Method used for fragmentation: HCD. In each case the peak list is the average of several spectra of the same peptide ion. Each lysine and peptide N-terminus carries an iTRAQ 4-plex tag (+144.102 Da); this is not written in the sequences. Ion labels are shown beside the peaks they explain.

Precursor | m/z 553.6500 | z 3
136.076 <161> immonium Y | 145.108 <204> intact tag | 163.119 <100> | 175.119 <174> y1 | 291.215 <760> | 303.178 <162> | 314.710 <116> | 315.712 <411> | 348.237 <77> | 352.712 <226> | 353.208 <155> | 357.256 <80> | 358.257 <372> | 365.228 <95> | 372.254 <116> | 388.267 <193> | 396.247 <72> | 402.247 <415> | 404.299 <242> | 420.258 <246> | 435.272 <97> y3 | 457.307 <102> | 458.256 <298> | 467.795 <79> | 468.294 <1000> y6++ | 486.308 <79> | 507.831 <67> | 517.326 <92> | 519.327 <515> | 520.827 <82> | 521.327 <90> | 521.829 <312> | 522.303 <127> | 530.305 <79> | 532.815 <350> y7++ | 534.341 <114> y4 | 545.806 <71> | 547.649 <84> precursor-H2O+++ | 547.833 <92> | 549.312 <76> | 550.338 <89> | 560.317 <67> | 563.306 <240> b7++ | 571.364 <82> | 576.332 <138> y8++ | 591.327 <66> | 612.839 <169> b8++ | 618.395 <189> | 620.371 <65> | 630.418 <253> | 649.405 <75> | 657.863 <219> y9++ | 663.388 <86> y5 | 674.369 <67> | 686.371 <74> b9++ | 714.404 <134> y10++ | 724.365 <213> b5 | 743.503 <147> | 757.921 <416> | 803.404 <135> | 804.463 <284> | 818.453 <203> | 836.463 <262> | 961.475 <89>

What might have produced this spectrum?
SLYSEKEVFIR
ID confidence: confident, 99%

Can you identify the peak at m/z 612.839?
The m/z 612.839 peak is b8++, meaning the first 8 residues (SLYSEKEV), charge 2+.

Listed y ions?
y1, y3, y4, y5, y6, y7, y8, y9 and y10.